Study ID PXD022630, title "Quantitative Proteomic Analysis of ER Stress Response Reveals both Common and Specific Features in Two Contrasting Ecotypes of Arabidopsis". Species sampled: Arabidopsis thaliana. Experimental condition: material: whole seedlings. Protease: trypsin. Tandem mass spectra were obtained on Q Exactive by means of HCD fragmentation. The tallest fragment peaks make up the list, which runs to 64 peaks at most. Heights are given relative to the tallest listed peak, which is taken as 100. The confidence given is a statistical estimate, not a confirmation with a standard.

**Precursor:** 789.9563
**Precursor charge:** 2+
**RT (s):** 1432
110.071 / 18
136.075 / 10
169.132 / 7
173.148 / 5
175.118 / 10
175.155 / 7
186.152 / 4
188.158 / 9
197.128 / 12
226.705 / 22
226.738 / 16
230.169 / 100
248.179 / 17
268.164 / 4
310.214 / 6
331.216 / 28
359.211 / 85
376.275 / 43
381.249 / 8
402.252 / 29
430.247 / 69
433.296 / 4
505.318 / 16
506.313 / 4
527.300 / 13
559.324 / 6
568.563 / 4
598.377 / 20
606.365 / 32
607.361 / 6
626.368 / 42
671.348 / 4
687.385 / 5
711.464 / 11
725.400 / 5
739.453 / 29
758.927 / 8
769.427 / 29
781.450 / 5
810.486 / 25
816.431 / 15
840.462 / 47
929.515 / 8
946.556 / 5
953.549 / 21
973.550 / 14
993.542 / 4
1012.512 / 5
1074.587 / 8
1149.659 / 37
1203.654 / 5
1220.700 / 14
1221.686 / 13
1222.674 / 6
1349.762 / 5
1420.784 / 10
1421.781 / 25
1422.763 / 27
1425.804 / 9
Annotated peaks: 136.075: Imm-Y | 169.132: int PV-CO | 197.128: int PV | 230.169: tag ion | 268.164: int APV | 310.214: int PVI | 331.216: a(1) | 359.211: b(1) | 376.275: y(1) | 381.249: int APVI | 402.252: a(2) | 430.247: b(2) | 505.318: y(2) | 506.313: y(2) iso1 | 527.300: b(3) | 598.377: a(4) | 606.365: y(3) | 607.361: y(3) iso1 | 626.368: b(4) | 711.464: a(5) | 739.453: b(5) | 769.427: y(4) | 781.450: precursor-NH3++ | 810.486: b(6) | 840.462: y(5) | 953.549: y(6) | 973.550: b(7) | 1074.587: b(8) | 1149.659: y(8) | 1203.654: b(9) | 1220.700: y(9) | 1221.686: y(9) iso1 | 1222.674: y(9) iso2
Rank 1: [TMT6plex]-EAPVIAYTEK[TMT6plex]
Est. probability: 0.99
Other candidates: none close
Mods: a TMT 6/10/11-plex tag on the N-terminus and a TMT 6/10/11-plex tag on K10
Chemical formula: C67[13C]8H121N13[15N]2O21
Theoretical neutral mass: 1577.9071 Da
Matched intensity: 76%
Backbone bonds with an ion: 9 of 9
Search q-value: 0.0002